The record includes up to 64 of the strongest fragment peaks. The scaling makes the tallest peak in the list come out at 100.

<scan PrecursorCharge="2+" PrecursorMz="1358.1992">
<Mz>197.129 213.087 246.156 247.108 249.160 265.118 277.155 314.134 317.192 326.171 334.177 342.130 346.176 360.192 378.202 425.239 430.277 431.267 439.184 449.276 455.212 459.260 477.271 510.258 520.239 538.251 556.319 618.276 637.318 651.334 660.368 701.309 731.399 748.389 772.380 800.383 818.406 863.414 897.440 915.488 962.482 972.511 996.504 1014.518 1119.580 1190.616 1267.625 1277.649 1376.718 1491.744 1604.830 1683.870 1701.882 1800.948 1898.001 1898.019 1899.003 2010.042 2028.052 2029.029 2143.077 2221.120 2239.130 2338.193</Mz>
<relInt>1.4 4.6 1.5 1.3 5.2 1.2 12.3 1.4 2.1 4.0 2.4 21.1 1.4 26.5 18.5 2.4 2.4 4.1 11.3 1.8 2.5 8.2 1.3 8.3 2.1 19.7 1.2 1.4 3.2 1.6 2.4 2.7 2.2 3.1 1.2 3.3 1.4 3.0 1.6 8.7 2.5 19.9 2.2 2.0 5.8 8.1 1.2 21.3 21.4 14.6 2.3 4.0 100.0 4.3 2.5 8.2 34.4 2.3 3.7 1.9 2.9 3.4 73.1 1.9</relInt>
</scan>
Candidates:
#1 LYTVPDEPVPIDVSAFGPSATELAAR: 99%
Chemical formula: C123H191N29O40
Theoretical neutral mass: 2714.3803 Da
Backbone bonds with an ion: 19 of 25
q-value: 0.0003
Species: Streptomyces rimosus
Residues whose order the peaks leave open: L1-Y2, P5-E7, P18-S19, T21-E22, A25-R26
Identified fragments: 197.129: int(VP), 213.087: int(PD), 246.156: y2, 247.108: int(YT-H2O), 249.160: a2, 265.118: int(YT), 277.155: b2, 317.192: y3, 326.171: int(EPV), 342.130: int(PDE), 360.192: b3-H2O, 378.202: b3, 425.239: int(VPID), 430.277: y4, 439.184: int(PDEP), 449.276: a4, 459.260: b4-H2O, 477.271: b4, 538.251: int(PDEPV), 556.319: b5-H2O, 660.368: y6, 731.399: y7, 800.383: b7-H2O, 897.440: b8-H2O, 915.488: y9, 972.511: y10, 996.504: b9-H2O, 1014.518: b9, 1119.580: y11, 1190.616: y12, 1277.649: y13, 1376.718: y14, 1491.744: y15, 1604.830: y16, 1683.870: y17-H2O, 1701.882: y17, 1800.948: y18, 1898.001: y19, 2221.120: y22-H2O, 2239.130: y22, 2338.193: y23

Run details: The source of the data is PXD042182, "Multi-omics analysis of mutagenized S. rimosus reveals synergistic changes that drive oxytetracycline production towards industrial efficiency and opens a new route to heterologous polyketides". Source species: Streptomyces rimosus subsp. rimosus. The sample: material: cells. The protease used was trypsin. For these measurements the instrument was Q Exactive HF. Fragments with a clear isotope pattern were recalculated as singly charged ions.